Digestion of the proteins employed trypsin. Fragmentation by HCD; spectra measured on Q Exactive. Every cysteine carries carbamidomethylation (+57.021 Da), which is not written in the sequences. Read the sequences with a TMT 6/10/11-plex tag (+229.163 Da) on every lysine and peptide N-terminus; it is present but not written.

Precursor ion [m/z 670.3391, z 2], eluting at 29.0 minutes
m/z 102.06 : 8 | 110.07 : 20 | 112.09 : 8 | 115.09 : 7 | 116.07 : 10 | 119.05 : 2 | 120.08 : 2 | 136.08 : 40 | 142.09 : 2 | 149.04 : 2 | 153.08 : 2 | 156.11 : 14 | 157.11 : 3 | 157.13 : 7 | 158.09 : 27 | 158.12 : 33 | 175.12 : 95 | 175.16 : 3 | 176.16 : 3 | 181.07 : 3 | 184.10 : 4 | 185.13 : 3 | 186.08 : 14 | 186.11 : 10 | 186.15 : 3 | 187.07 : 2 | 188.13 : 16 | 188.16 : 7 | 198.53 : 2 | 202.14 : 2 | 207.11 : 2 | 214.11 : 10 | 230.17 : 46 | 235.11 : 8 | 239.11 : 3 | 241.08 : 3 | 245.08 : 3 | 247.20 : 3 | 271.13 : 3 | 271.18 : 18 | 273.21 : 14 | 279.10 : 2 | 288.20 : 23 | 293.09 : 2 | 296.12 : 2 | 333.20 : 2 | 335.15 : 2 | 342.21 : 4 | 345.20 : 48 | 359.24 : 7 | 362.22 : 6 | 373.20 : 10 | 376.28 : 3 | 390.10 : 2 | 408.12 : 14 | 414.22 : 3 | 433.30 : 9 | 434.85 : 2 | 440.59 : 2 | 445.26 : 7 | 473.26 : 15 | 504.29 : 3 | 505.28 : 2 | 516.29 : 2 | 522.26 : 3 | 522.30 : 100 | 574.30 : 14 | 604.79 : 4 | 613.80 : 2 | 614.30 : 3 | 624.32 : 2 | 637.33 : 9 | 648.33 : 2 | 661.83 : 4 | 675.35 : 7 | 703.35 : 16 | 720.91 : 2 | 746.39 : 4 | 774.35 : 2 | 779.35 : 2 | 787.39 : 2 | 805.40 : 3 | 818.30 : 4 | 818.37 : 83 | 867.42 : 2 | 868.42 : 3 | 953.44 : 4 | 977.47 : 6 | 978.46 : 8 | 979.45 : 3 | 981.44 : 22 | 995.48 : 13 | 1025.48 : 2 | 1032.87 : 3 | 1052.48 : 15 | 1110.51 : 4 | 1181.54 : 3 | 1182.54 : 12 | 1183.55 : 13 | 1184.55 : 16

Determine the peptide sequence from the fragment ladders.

Given a precursor m/z of 670.3391 and a charge of 2+, the neutral mass equals 1338.664 Da.

The y ions, taken from the C-terminus, build up from water plus a proton (19.018):
y1 175.12: +156.10 = R
y2 288.20: +113.08 = L/I
y3 359.24: +71.04 = A
y4 522.30: +163.06 = Y
y5 637.33: +115.03 = D
y7 867.42: +230.09 = a gap (could be E + T, or M + V, in either order)
y8 995.48: +128.06 = Q
From the final y ion to the whole peptide (MH+): 344.19 = D with the terminal +229.16

b fragments, read from the N-terminus, starting with one proton (1.007):
b1 345.20: +344.19 = D with the terminal +229.16
b2 473.26: +128.06 = Q
b3 574.30: +101.04 = T
b4 703.35: +129.05 = E
b5 818.37: +115.02 = D
b6 981.44: +163.07 = Y
b7 1052.48: +71.04 = A
Difference between MH+ less water and the last b ion: 269.18 = a gap (could be L/I + R, in either order)

Record: peptide DQTEDYALR, matched; mass 1338.662 Da, calculated. The steps do not tell L from I, so the letters chosen there are not shown by the ladders.

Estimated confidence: firm, 99%
Marked peaks:
| m/z | ion |
|---|---|
| 522.30 | y4+ |
| 175.12 | y1+ |
| 818.37 | b5+ |
| 345.20 | b1+ |
| 230.17 | cleaved tag |
| 136.08 | Imm-Y |
| 158.09 | y1-NH3+ |
| 288.20 | y2+ |
| 981.44 | b6+ |
| 271.18 | y2-NH3+ |
| 703.35 | b4+ |
| 473.26 | b2+ |
| 1052.48 | b7+ |
| 574.30 | b3+ |
| 995.48 | y8+ |
| 637.33 | y5+ |
| 978.46 | y8-NH3+ |
| 112.09 | Imm-R-NH3 |
| 102.06 | Imm-E |
| 235.11 | internal YA |
| 359.24 | y3+ |
| 675.35 | a4+ |
| 445.26 | a2+ |
| 157.13 | internal AL-CO |
| 977.47 | y8-H2O+ |
| 953.44 | a6+ |
| 661.83 | parent-NH3++ |
| 342.21 | y3-NH3+ |
| 157.11 | y1-H2O+ |
| 245.08 | internal ED |
| 504.29 | y4-H2O+ |
| 185.13 | internal AL |
| 279.10 | internal DY |
| 207.11 | internal YA-CO |
| 505.28 | y4-NH3+ |
| 867.42 | y7+ |